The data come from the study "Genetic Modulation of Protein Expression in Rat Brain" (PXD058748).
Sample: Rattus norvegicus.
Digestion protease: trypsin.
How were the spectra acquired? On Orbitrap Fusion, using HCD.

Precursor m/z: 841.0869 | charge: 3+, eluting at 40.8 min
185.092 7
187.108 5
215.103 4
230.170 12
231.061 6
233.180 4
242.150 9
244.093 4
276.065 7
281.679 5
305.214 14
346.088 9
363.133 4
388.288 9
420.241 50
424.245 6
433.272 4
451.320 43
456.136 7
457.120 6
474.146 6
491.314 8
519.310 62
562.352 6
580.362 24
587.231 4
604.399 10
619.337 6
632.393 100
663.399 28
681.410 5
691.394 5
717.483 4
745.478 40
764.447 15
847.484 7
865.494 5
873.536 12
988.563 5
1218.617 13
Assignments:
| m/z | ion |
|---|---|
| 451.320 | y1 +K[+304.2071] |
| 580.362 | y2 +E |
| 681.410 | y3 +T |
| 420.241 | b1 +[+304.2071]-D |
| 519.310 | b2 +V |
| 632.393 | b3 +I |
| 745.478 | b4 +L |
| 873.536 | b5 +Q |
| 988.563 | b6 +D |
| 1218.617 | b8 +DD |
| 562.352 | y2-H2O |
| 281.679 | y2-H2O^2 |
| 663.399 | y3-H2O |
| 764.447 | y4-CH4SO |
| 865.494 | y5-CH4SO |
| 491.314 | a2 |
| 604.399 | a3 |
| 717.483 | a4 |
| 187.108 | DV-CO internal |
| 215.103 | DV internal |
| 231.061 | DD internal |
| 242.150 | LQ internal |
| 244.093 | QD internal |
| 276.065 | DC[+57.0215] internal |
| 346.088 | DDD internal |
| 474.146 | QDDD internal |
| 305.214 | whole tag |
Likeliest peptide: [+304.2071]-DVILQDDDVDC[+57.0215]TM[+15.9949]TEK[+304.2071]
Probability: 90%
Monoisotopic mass: 2520.2221 Da | Precursor error: +6.7 ppm | Backbone bonds with an ion: 10 of 15 | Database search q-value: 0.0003 | Organism: Rattus norvegicus | Measured neutral mass: 2520.239 Da